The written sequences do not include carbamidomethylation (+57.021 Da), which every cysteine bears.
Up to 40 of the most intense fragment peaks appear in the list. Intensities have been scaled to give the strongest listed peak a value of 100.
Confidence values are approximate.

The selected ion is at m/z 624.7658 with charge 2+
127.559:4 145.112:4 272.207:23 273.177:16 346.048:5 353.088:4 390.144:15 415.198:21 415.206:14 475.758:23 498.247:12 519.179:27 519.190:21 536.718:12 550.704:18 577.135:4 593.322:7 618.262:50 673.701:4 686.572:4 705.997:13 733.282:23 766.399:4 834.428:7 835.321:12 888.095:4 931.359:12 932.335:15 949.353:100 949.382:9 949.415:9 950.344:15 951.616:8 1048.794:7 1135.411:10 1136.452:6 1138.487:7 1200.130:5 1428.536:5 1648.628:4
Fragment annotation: y2 at 390.144; b3 at 415.198; y3 at 519.190; y4 at 618.262; y5 at 733.282; y7-18 at 931.359; y7-17 at 932.335; y7 at 949.353
Possible sequences:
- LWDTDVEY(ph)K | 0.99
Formula: C54H78N11O21P
Calculated monoisotopic mass: 1247.5111 Da
Precursor mass error: +4.7 ppm
Intensity explained: 46%
Bonds covered: 6 of 8
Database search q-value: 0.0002
Taxon: Homo sapiens

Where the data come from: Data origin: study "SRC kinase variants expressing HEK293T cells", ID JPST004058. The sample is from Homo sapiens. Experimental condition: strain: HEK293T; material: cell lysate; extract: TiO2 phosphopeptide enrichment. The protease used was trypsin.